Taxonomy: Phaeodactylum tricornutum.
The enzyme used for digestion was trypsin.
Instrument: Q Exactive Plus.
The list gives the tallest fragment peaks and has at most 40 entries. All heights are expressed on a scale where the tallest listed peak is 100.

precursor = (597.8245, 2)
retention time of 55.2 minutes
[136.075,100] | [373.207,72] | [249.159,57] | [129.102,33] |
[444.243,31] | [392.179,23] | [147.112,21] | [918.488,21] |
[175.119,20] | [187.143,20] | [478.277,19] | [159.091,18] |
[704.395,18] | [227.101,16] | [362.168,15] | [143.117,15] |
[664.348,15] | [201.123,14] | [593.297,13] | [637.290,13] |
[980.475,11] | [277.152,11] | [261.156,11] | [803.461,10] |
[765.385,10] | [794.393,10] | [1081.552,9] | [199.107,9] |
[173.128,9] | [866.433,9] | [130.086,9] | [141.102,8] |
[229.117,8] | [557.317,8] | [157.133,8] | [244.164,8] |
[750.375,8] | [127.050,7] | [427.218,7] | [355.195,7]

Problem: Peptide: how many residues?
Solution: 10 residues.

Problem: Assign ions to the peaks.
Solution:
- y1-H2O, 129.102
- y1-NH3, 130.086
- imm(Y), 136.075
- y1, 147.112
- PE-CO internal, 199.107
- PE internal, 227.101
- a2, 249.159
- FL internal, 261.156
- b2, 277.152
- y3-H2O, 355.195
- DVF internal, 362.168
- y3, 373.207
- b3, 392.179
- y4-NH3, 427.218
- y4, 444.243
- y6, 704.395
- y7, 803.461
- y8, 918.488
- y9, 1081.552

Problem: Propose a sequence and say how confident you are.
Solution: LYDVFLAPEK (99%)

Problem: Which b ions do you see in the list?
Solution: b2 and b3.

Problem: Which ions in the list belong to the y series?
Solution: y1, y3, y4, y6, y7, y8 and y9.